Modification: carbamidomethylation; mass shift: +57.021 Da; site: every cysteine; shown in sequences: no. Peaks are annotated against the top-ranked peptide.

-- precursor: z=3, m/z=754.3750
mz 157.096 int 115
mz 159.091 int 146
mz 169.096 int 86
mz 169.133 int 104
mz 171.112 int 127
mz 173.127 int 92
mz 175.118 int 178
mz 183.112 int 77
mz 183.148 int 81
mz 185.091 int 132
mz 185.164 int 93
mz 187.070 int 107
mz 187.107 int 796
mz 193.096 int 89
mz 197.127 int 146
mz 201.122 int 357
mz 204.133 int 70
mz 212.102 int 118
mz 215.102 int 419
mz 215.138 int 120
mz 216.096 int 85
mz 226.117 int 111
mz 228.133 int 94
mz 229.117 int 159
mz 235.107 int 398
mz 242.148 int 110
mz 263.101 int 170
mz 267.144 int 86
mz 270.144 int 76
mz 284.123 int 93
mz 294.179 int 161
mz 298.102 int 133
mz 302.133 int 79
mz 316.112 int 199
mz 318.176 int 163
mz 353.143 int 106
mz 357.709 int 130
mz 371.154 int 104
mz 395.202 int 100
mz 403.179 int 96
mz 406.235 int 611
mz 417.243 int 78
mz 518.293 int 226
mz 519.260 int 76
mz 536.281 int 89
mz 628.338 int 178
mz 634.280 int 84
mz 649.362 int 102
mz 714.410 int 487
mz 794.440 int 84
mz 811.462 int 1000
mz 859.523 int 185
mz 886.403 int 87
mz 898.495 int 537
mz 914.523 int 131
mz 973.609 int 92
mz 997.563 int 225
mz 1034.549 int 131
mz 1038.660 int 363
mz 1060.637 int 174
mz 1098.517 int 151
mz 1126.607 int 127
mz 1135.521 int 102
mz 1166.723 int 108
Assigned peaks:
204.133 → y2 +GK
318.176 → y3 +N
417.243 → y4 +V
518.293 → y5 +T
714.410 → y7 +PV
357.709 → y7 2+
811.462 → y8 +P
406.235 → y8 2+
898.495 → y9 +S
997.563 → y10 +V
1126.607 → y11 +E
215.102 → b2 +DV
302.133 → b3 +S
1135.521 → b11
794.440 → y8-NH3
284.123 → b3-H2O
371.154 → b4-H2O
187.107 → a2
157.096 → internal SP-CO
169.133 → internal PV-CO
173.127 → internal SL-CO
183.112 → internal SL-H2O
185.091 → internal SP
197.127 → internal PV
201.122 → internal SL
228.133 → internal NL
229.117 → internal LD
235.107 → internal SF
294.179 → internal PPV
403.179 → internal SSLD
Candidate peptides:
  DVSSLDSFGNLEVSPPVTVNGK - highly likely
Modifications: none
Monoisotopic mass: 2260.1223 Da
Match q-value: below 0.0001
Protein: protein-arginine deiminase (PADI1, A0A671YIK1)
Residues: 428-449
Taxon: Sparus aurata

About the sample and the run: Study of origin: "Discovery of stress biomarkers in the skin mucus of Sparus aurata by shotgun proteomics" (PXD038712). Taxonomy: Sparus aurata. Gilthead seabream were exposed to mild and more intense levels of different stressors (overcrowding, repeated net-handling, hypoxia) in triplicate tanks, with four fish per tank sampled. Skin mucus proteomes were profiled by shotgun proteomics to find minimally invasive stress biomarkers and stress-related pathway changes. Recorded for this sample: material: skin mucus; treatment: hypoxia. Digestion protease: trypsin. Note that the instrument was Q Exactive.